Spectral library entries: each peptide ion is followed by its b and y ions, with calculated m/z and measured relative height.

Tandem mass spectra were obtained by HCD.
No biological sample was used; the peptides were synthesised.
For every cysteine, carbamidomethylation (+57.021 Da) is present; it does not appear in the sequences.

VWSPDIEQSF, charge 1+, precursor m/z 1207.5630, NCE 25
166.086: 20 y1
253.118: 10 y2
286.155: 20 b2
373.187: 40 b3
381.177: 50 y3
510.219: 40 y4
585.267: 40 b5
623.304: 30 y5
698.351: 310 b6
827.393: 240 b7
835.383: 999 y7
922.415: 609 y8
955.452: 240 b8
1042.484: 140 b9
1108.495: 50 y9

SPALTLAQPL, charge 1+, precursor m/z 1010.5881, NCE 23
229.155: 10 y2
357.213: 30 y3
369.213: 30 b4
470.261: 60 b5
583.345: 130 b6
642.382: 20 y6
654.382: 260 b7
782.441: 999 b8
879.493: 20 b9

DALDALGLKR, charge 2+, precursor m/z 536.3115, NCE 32
175.119: 140 y1
187.071: 370 b2
293.705: 30 y5^2
300.155: 200 b3
303.214: 50 y2
329.224: 90 y6^2
386.737: 140 y7^2
415.182: 140 b4
416.298: 50 y3
443.279: 330 y8^2
473.319: 539 y4
478.798: 110 y9^2
486.219: 120 b5
586.404: 380 y5
599.304: 10 b6
656.325: 20 b7
657.441: 500 y6
772.468: 999 y7
885.552: 250 y8

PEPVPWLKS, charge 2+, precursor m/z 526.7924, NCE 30
106.050: 20 y1
227.103: 999 b2
234.145: 200 y2
315.684: 70 y5^2
324.155: 70 b3
347.229: 70 y3
413.745: 130 y7^2
423.224: 160 b4
520.277: 20 b5
533.308: 30 y4
630.361: 749 y5
706.356: 60 b6
729.429: 40 y6
819.440: 110 b7
826.482: 799 y7
955.525: 50 y8

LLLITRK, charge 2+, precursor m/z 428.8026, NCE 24
147.113: 10 y1
227.175: 470 b2
303.214: 10 y2
315.719: 280 y5^2
340.259: 90 b3
372.261: 210 y6^2
404.262: 150 y3
517.346: 330 y4
630.430: 999 y5
710.492: 10 b6
743.514: 100 y6

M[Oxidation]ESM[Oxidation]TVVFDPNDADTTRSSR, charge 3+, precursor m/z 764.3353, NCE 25
175.119: 10 y1
277.085: 210 b2
354.193: 40 y6^2
364.117: 80 b3
447.225: 80 y8^2
504.739: 10 y9^2
511.153: 50 b4
610.287: 999 y11^2
612.200: 40 b5
667.800: 160 y12^2
707.379: 50 y6
711.269: 60 b6
741.334: 430 y13^2
790.869: 859 y14^2
810.337: 30 b7
840.403: 330 y15^2
890.927: 390 y16^2
893.444: 30 y8
964.444: 200 y17^2
1007.960: 390 y18^2
1008.470: 330 y9
1072.482: 40 y19^2
1219.566: 40 y11

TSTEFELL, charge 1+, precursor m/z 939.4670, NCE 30
132.102: 112 y1
189.087: 370 b2
245.186: 561 y2
290.135: 157 b3
419.177: 999 b4
566.246: 505 b5
695.288: 573 b6
808.372: 146 b7

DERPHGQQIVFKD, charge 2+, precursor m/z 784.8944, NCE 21
262.140: 160 y2
401.178: 60 b3
409.208: 230 y3
474.718: 30 b8^2
508.277: 70 y4
531.260: 120 b9^2
580.794: 250 b10^2
621.361: 10 y5
635.290: 30 b5
654.328: 290 b11^2
662.860: 90 y11^2
718.376: 789 b12^2
727.381: 999 y12^2
749.419: 20 y6
820.370: 20 b7
934.499: 30 y8
948.428: 20 b8
1061.512: 80 b9
1160.581: 200 b10
1168.611: 40 y10
1307.649: 70 b11

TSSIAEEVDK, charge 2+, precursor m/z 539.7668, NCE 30
147.113: 130 y1
189.087: 390 b2
262.140: 120 y2
276.119: 80 b3
361.208: 130 y3
389.203: 20 b4
402.211: 40 y7^2
445.727: 20 y8^2
460.240: 10 b5
490.251: 120 y4
619.293: 210 y5
690.330: 999 y6
803.415: 250 y7
890.447: 769 y8
977.479: 130 y9

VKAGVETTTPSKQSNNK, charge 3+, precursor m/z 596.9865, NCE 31
147.113: 60 y1
228.171: 270 b2
261.156: 60 y2
299.208: 90 b3
356.229: 40 b4
359.696: 20 y6^2
375.199: 30 y3
403.212: 10 y7^2
451.738: 320 y8^2
455.298: 30 b5
462.231: 90 y4
502.262: 80 y9^2
552.786: 10 y10^2
584.340: 30 b6
590.289: 100 y5
603.310: 120 y11^2
667.831: 170 y12^2
685.388: 30 b7
717.365: 60 y13^2
718.384: 70 y6
745.876: 290 y14^2
781.394: 999 y15^2
786.436: 40 b8
805.416: 80 y7
845.442: 100 y16^2
887.483: 40 b9
902.469: 509 y8
1003.517: 110 y9
1104.564: 70 y10
1205.612: 70 y11
1334.655: 30 y12